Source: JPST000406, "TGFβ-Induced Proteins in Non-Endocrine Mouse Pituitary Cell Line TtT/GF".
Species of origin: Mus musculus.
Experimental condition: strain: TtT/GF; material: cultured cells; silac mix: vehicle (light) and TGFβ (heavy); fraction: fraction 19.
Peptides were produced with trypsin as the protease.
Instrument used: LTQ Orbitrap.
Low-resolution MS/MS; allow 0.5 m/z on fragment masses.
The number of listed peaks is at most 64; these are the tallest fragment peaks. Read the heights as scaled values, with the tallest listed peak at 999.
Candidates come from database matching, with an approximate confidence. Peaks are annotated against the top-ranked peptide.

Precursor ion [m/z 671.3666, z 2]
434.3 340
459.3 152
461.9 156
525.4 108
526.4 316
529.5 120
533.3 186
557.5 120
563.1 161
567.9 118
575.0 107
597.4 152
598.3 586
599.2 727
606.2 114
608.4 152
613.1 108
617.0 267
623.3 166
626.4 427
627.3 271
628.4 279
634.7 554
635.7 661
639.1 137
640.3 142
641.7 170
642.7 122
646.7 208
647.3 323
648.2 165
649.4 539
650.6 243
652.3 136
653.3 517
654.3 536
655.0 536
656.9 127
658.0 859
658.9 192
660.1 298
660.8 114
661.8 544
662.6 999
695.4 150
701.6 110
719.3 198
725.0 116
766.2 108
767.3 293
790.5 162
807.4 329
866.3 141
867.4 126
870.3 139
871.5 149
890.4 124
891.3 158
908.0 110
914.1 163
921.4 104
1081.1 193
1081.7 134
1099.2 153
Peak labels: none made
Leading candidate: unidentified
Measured neutral mass: 1340.719 Da